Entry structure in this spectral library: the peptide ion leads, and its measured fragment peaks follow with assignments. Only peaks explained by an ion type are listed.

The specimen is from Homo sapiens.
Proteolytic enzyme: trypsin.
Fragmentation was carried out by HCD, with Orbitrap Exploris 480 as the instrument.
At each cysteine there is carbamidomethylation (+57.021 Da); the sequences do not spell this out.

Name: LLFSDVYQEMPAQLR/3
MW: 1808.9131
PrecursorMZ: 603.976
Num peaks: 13
120.08 12 immonium F
136.07 24 immonium Y
175.12 8 y1
199.18 18 a2
227.18 12 b2
292.68 17 y5++
487.30 7 y4
576.30 8 b5
584.35 100 y5
675.37 10 b6
715.39 20 y6
844.43 17 y7
972.49 8 y8
How sure: 99%

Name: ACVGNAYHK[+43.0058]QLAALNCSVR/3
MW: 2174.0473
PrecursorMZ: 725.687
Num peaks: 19
136.08 9 immonium Y
204.08 28 a2
232.07 100 b2
260.11 10 internal CV
331.14 17 b3
521.25 10 y4
635.29 34 y5
714.35 11 b13++
720.38 17 y12++
748.38 35 y6
801.91 10 y13++
819.41 52 y7
890.45 59 y8
914.46 20 y16-NH3++
922.96 75 y16++
972.49 55 y17++
1003.54 31 y9
1131.60 26 y10
1302.69 13 y11
How sure: 90%